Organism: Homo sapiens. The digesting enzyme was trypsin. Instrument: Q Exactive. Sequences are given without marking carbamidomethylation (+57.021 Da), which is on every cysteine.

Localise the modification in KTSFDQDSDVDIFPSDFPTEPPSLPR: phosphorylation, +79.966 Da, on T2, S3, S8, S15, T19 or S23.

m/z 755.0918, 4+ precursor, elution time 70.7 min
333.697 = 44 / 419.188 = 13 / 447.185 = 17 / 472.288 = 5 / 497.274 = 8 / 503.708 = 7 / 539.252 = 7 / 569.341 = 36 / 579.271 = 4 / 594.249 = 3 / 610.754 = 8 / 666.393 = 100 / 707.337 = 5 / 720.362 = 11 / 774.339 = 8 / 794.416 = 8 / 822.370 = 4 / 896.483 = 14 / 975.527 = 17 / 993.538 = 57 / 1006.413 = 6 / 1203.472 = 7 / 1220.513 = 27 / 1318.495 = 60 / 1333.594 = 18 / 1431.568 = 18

The signal assigned to b5 at 579.271, b6 at 707.337 and b7 at 822.370 is compatible with S8 and not with S3. S8, not T2, is consistent with b5 at 579.271, b6 at 707.337 and b7 at 822.370. Ion(s) y13^2+ at 720.362, b11 at 1318.495 and b12 at 1431.568: match for S8, no match for S15. The peptide is KTSFDQDS(ph)DVDIFPSDFPTEPPSLPR; the site is S8.

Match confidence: 0.95
Fragment matches: 472.288 y4, 569.341 y5, 666.393 y6, 333.697 y6^2+, 896.483 y8, 993.538 y9, 497.274 y9^2+, 720.362 y13^2+, 579.271 b5, 707.337 b6, 822.370 b7, 1203.472 b10, 1318.495 b11, 1431.568 b12, 975.527 y9-H2O, 1006.413 b9-H3PO4, 503.708 b9-H3PO4^2+, 1220.513 b11-H3PO4, 610.754 b11-H3PO4^2+, 1333.594 b12-H3PO4, 447.185 internal-FPSD